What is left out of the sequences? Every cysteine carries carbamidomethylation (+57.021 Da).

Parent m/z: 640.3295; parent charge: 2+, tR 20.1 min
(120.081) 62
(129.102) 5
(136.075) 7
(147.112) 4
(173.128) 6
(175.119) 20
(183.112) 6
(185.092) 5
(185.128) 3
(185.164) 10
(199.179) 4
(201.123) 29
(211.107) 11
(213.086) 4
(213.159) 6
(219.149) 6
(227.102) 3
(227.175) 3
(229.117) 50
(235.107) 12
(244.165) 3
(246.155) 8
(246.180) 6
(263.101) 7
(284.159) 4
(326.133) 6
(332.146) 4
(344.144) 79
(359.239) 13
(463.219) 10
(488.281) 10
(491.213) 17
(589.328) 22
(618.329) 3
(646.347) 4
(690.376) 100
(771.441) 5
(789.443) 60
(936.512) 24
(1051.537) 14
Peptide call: [Formyl]-SIDFVTTEIAR
Probability: 65%
Alternatives: S[Formyl]IDFVTTEIAR, probability 20%
Protein match: Protein disulfide-isomerase 1 (pdi1, Q86IA3)
Position in protein: 323-333
Taxon: Dictyostelium discoideum
Peak annotations, assuming the first:
- y1, 175.119
- y2, 246.155
- y3, 359.239
- y4, 488.281
- y5, 589.328
- y6, 690.376
- y7, 789.443
- y8, 936.512
- y9, 1051.537
- b2, 229.117
- b3, 344.144
- b4, 491.213
- b2-H2O, 211.107
- b3-H2O, 326.133
- a2, 201.123
- a4, 463.219
- internal IA, 185.128
- internal DF-CO, 235.107
- internal DF, 263.101
- internal TTE, 332.146
- imm. F, 120.081

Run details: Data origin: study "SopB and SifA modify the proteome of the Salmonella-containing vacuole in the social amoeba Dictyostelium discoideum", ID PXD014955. Species listed for the study: Dictyostelium discoideum and Salmonella enterica subsp. enterica serovar Typhimurium str. 14028S. Proteins were digested with trypsin. Note that the data were acquired on Q Exactive with HCD fragmentation.